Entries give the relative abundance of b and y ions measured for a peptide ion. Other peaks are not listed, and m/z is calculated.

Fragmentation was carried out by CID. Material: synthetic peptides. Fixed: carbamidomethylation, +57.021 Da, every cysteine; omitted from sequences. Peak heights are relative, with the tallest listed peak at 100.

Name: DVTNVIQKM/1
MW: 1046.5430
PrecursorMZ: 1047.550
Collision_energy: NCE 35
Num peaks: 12
316.150 3 b3
406.212 13 y3
430.193 14 b4
519.296 25 y4
529.262 100 b5
618.364 8 y5
642.346 38 b6
732.407 13 y6
770.404 17 b7
833.455 15 y7
898.499 10 b8
932.523 23 y8

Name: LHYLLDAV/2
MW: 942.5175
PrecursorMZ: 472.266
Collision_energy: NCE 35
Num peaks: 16
189.123 6 y2
251.150 13 b2
304.150 8 y3
320.694 1 b5++
378.208 6 b6++
413.727 100 b7++
414.214 28 b3
415.724 11 y7++
417.234 4 y4
527.298 5 b4
530.318 4 y5
640.382 15 b5
693.382 7 y6
755.409 14 b6
826.446 62 b7
830.441 3 y7

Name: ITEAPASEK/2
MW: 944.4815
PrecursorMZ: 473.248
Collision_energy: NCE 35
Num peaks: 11
215.139 29 b2
266.142 2 y5++
301.661 1 y6++
344.182 3 b3
366.182 1 y7++
415.219 10 b4
416.706 8 y8++
531.277 22 y5
602.314 21 y6
731.357 100 y7
832.405 16 y8

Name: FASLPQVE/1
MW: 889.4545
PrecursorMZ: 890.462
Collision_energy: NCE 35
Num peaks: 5
472.240 100 y4
585.324 6 y5
644.340 4 b6
672.356 4 y6
743.409 25 b7